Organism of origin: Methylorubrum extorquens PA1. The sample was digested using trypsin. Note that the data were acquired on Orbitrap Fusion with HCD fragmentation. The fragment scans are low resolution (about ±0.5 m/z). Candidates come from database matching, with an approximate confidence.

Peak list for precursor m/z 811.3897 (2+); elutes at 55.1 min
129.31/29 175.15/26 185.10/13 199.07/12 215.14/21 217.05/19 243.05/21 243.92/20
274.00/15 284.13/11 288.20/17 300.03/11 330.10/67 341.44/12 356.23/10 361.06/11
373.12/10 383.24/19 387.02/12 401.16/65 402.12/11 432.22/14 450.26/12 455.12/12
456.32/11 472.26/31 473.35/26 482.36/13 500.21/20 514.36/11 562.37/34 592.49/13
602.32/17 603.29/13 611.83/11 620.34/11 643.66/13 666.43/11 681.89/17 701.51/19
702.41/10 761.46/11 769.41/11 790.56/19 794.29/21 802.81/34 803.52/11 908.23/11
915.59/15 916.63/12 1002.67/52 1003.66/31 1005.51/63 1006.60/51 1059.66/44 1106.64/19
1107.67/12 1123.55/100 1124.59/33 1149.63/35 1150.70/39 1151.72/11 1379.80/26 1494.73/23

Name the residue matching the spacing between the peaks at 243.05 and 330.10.
Delta = 87.05; match: serine (S) (residue mass 87.03).

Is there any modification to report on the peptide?
No modifications to list.

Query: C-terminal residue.
R, that is, arginine.

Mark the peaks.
[(175.15, "y1 +R"), (361.06, "y3 +AD"), (432.22, "y4 +A"), (761.46, "y7 +ETV"), (908.23, "y8 +F"), (1005.51, "y9 +P"), (1106.64, "y10 +T"), (1379.80, "y13 +SGE"), (243.05, "b2 +IE"), (330.10, "b3 +S"), (387.02, "b4 +G"), (514.36, "y5-NH3"), (215.14, "a2"), (802.81, "parent-H2O 2+"), (1006.60, "y9 isotope"), (1107.67, "y10 isotope")]

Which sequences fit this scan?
{"IESGETPFETVAADR": "very high"}

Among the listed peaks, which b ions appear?
b2, b3 and b4.

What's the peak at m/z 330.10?
m/z 330.10 represents b3, namely the first 3 residues (IES), charge 1+.